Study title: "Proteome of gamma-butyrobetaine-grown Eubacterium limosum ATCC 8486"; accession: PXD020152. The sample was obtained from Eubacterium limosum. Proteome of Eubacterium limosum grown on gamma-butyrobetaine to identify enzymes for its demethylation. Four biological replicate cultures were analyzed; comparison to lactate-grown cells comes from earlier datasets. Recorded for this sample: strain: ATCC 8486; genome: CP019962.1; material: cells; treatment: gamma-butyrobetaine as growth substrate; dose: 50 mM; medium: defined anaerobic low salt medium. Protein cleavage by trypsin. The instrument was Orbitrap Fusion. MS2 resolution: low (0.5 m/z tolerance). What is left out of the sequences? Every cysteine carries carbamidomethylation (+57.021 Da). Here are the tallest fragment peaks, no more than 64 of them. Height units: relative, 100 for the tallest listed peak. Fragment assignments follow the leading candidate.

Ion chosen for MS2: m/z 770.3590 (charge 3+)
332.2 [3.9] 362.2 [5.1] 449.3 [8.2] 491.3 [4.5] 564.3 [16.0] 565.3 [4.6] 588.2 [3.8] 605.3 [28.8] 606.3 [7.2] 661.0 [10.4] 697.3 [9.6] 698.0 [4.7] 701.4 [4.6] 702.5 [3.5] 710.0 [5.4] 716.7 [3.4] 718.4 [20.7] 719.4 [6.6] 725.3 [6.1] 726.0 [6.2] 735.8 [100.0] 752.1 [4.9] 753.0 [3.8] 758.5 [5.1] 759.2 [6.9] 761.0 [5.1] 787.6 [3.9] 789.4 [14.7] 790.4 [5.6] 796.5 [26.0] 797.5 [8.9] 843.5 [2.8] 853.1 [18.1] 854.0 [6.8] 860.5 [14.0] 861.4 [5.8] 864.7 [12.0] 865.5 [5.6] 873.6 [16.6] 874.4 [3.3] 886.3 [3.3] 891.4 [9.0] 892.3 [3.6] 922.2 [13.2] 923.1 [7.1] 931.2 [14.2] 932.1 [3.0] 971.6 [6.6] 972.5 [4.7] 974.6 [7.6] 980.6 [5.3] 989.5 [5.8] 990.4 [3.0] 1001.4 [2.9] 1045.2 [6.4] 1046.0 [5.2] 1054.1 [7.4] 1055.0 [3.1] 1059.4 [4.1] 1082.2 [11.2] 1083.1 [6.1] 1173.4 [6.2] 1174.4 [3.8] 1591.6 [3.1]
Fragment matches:
y3 +NTK: 362.2
y4 +E: 491.3
y5 +N: 605.3
y6 +I: 718.4
y7 +A: 789.4
y8 +A: 860.5
y9 +E: 989.5
y13++: 710.0
y16++ +PDD: 873.6
y17++ +D: 931.2
y18++ +V: 980.6
y19++ +F: 1054.1
b4: 449.3
b5 +D: 564.3
b8 +PDD: 891.4
b10 +PA: 1059.4
b11 +N: 1173.4
b12++ +F: 661.0
b13++ +E: 725.3
b14++ +A: 761.0
b15++ +A: 796.5
b16++ +I: 853.1
b18++ +NE: 974.6
b20++ +NT: 1082.2
y8-NH3: 843.5
y16-H2O++: 864.7
y17-H2O++: 922.2
b3-H2O: 332.2
b5 iso1: 565.3
y5 iso1: 606.3
y6 iso1: 719.4
y7 iso1: 790.4
y8 iso1: 861.4
b8 iso1: 892.3
y9 iso1: 990.4
b11 iso1: 1174.4
Proposed sequence: TTFVDPDDPANFEAAINENTK
How sure: high
Calculated monoisotopic mass: 2308.0495 Da | Intensity explained: 59% | Cleavages seen: 15 of 20 | Protein match: O-acetylhomoserine aminocarboxypropyltransferase (B2M23_03855, A0AAC9QSA2) | Neutral mass: 2308.055 Da | Order not fixed by the main ion series: P6-D8, P9-A10, N19-T20